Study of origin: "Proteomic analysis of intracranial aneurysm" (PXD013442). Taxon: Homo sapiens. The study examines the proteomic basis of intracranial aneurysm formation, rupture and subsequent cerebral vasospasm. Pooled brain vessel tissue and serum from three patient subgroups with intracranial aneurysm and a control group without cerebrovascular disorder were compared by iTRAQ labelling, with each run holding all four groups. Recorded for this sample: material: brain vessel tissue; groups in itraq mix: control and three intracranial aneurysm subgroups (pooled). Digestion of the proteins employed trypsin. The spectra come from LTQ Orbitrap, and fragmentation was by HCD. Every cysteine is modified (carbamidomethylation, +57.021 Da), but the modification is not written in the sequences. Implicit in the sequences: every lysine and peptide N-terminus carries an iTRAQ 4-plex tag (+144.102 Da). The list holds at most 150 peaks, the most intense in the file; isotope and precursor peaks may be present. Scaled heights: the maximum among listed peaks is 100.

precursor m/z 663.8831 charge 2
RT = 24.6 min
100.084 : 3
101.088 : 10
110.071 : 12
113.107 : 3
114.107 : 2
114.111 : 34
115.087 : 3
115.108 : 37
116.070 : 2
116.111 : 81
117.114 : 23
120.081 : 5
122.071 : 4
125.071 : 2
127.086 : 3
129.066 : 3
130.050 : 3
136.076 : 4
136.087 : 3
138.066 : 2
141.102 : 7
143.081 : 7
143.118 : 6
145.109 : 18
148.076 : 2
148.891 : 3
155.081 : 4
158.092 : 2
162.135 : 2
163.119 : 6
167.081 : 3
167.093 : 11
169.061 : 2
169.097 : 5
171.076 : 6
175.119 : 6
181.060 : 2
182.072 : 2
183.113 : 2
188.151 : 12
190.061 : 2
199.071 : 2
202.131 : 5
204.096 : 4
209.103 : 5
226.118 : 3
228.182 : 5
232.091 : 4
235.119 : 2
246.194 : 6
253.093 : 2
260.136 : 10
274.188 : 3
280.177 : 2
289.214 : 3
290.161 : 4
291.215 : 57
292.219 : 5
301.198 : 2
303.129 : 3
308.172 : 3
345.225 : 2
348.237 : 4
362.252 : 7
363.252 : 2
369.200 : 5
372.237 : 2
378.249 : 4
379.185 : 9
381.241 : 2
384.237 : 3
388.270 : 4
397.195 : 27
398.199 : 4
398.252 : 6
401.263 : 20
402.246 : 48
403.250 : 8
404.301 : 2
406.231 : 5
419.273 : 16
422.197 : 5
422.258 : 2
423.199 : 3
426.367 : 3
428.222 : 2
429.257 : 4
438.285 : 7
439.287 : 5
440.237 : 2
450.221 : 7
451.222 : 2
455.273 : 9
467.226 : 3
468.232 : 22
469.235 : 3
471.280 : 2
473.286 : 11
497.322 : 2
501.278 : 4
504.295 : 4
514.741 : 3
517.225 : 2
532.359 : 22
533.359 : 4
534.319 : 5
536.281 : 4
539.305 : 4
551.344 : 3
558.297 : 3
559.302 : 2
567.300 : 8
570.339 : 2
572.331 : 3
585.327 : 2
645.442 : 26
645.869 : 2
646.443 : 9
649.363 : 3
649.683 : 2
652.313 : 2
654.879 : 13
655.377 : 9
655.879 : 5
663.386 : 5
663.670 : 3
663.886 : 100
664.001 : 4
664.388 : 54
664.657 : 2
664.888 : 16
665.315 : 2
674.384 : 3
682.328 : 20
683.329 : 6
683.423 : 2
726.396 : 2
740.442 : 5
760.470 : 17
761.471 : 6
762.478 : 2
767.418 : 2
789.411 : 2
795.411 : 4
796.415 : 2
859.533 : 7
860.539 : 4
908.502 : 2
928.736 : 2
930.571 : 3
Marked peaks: 291.215 y1 +K, 419.273 y2 +Q, 532.359 y3 +I, 645.442 y4 +L, 760.470 y5 +D, 859.533 y6 +V, 930.571 y7 +A, 534.319 y8(2+) +H, 260.136 b1 +D, 397.195 b2 +H, 468.232 b3 +A, 567.300 b4 +V, 682.328 b5 +D, 795.411 b6 +L, 908.502 b7 +I, 274.188 y1-17, 401.263 y2-18, 402.246 y2-17, 379.185 b2-18, 450.221 b3-18, 369.200 a2, 440.237 a3, 539.305 a4, 767.418 a6, 654.879 precursor-18(2+), 663.886 precursor(2+), 209.103 internal-HA, 308.172 internal-HAV, 423.199 internal-HAVD, 110.071 imm. H, 145.109 whole tag, 114.107 reporter ion, 114.111 reporter ion, 115.108 reporter ion, 116.111 reporter ion, 117.114 reporter ion, 292.219 y1 isotope, 398.199 b2 isotope, 403.250 y2-17 isotope, 451.222 b3-18 isotope, 469.235 b3 isotope, 533.359 y3 isotope, 646.443 y4 isotope, 655.377 precursor-18(2+) isotope, 655.879 precursor-18(2+) 2nd isotope, 664.388 precursor(2+) isotope, 664.888 precursor(2+) 2nd isotope, 683.329 b5 isotope, 761.471 y5 isotope, 762.478 y5 2nd isotope, 796.415 b6 isotope, 860.539 y6 isotope
Peptide matches: {"DHAVDLIQK": "99%"}
Formula: C53[13C]6H99N15[15N]2O17
Monoisotopic mass: 1325.7547 Da
Precursor error: -2.3 ppm
Share of listed intensity explained: 69%
Backbone bonds with an ion: 8 of 8
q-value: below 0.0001
Order not fixed by the main ion series: none